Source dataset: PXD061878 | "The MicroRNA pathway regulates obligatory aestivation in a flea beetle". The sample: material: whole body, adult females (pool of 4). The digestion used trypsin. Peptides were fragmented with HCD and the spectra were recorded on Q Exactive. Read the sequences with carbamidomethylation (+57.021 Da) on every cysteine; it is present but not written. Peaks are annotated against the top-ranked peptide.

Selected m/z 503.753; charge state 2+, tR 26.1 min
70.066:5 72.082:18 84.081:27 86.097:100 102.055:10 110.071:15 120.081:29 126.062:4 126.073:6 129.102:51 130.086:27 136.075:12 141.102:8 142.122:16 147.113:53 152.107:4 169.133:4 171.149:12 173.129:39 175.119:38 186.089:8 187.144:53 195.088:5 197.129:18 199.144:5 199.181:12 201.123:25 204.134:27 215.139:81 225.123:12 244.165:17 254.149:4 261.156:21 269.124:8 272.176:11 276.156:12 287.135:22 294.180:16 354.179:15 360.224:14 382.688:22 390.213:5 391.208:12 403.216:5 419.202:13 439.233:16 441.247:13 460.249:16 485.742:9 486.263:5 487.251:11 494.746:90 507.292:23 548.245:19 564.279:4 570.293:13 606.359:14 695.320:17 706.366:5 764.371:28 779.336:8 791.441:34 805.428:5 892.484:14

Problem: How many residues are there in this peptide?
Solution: 8 amino acid residues.

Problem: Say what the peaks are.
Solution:
imm(K-NH3): 84.081
imm(L/I): 86.097
a(1): 102.055
imm(H): 110.071
imm(F): 120.081
y(1)-H2O: 129.102
y(1)-NH3: 130.086
y(1): 147.113
internal-GH: 195.088
a(2): 215.139
b(2)-H2O: 225.123
y(2): 294.180
y(5)^2: 354.179
y(6)^2: 382.688
b(4)-H2O: 419.202
y(7)^2: 439.233
y(3): 441.247
prec-H2O^2: 494.746
b(5)-H2O: 548.245
y(4): 570.293
b(6)-H2O: 695.320
y(6): 764.371

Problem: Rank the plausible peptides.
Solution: ELGHEFFK (prob. 99%)
Another precursor seems to contribute: LTGQVFVGGK/2 at m/z 503.29, with y(2) 204.134, y(3) 261.156, y(4) 360.224, y(5) 507.292, y(6) 606.359, y(8) 791.441, y(9) 892.484